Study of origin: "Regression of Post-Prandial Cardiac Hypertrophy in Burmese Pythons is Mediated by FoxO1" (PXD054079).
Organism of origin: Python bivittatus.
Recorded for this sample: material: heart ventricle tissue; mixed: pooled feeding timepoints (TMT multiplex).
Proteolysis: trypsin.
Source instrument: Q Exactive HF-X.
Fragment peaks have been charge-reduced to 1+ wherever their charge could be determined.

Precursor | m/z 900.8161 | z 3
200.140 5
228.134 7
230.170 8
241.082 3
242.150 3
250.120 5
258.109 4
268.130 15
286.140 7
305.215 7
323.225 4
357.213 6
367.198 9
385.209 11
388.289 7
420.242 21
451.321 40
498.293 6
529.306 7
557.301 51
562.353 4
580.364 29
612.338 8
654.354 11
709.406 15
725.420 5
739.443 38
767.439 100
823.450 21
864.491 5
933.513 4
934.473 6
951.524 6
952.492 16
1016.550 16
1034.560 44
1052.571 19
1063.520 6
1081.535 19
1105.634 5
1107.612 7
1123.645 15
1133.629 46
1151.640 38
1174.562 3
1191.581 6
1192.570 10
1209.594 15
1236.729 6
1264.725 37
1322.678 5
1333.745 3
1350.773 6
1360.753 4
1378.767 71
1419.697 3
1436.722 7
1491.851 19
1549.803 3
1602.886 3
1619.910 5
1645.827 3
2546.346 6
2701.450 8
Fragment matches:
- 451.321: y1
- 580.364: y2
- 709.406: y3
- 823.450: y4
- 952.492: y5
- 1081.535: y6
- 1209.594: y7
- 1322.678: y8
- 1436.722: y9
- 1549.803: y10
- 420.242: b1
- 557.301: b2
- 654.354: b3
- 767.439: b4
- 864.491: b5
- 951.524: b6
- 1052.571: b7
- 1151.640: b8
- 1264.725: b9
- 1378.767: b10
- 1491.851: b11
- 1619.910: b12
- 562.353: y2-H2O
- 934.473: y5-H2O
- 1063.520: y6-H2O
- 1191.581: y7-H2O
- 1192.570: y7-NH3
- 1419.697: y9-NH3
- 933.513: b6-H2O
- 1034.560: b7-H2O
- 1133.629: b8-H2O
- 1360.753: b10-H2O
- 1602.886: b12-NH3
- 529.306: a2
- 739.443: a4
- 1123.645: a8
- 1236.729: a9
- 1350.773: a10
- 200.140: int(IN-CO)
- 228.134: int(IN)
- 242.150: int(IQ)
- 258.109: int(QE)
- 268.130: int(PST-H2O)
- 286.140: int(PST)
- 385.209: int(PSTV)
- 498.293: int(PSTVI)
- 612.338: int(PSTVIN)
- 305.215: tag ion
Match: [TMTpro]-DHPLPSTVINIQEENEEK[TMTpro]
Confidence: almost certain, 99%
Modifications: a TMTpro tag on the N-terminus and a TMTpro tag on K18; Formula: C105[13C]14H192N26[15N]4O40; Precursor mass error: +0.1 ppm; Explained intensity: 89%; Backbone bonds with an ion: 17 of 17; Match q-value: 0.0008; Protein match: Sodium/calcium exchanger 1 isoform X1 (LOC103058548, A0A9F2R3S3); Location: 43-60; Species: Python bivittatus; Neutral mass: 2699.426 Da; Order taken from the database: none